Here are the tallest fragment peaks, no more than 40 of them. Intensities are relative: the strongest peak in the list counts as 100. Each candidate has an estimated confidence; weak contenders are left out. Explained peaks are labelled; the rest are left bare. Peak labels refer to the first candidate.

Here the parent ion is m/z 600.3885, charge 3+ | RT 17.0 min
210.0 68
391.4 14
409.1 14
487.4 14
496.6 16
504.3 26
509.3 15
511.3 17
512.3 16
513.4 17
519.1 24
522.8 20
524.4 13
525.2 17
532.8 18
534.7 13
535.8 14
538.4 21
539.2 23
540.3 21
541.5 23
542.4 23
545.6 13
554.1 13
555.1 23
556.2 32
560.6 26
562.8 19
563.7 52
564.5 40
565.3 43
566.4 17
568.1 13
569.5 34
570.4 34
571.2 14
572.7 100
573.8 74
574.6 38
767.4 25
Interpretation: none found
Observed mass: 1798.144 Da

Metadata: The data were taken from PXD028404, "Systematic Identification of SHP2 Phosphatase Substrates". Origin (species): Homo sapiens. The sample: strain: HEK293 SHP2 knockout; material: cells; genotype: SHP2 C459S/D425A substrate-trapping mutant; treatment: EGF; extract: SHP2 substrate-trap immunoprecipitation, PolyMAC phosphopeptide enrichment. Digestion was done with trypsin. Which instrument and fragmentation? LTQ Orbitrap Velos and CID. Expect fragment mass errors of up to 0.5 m/z.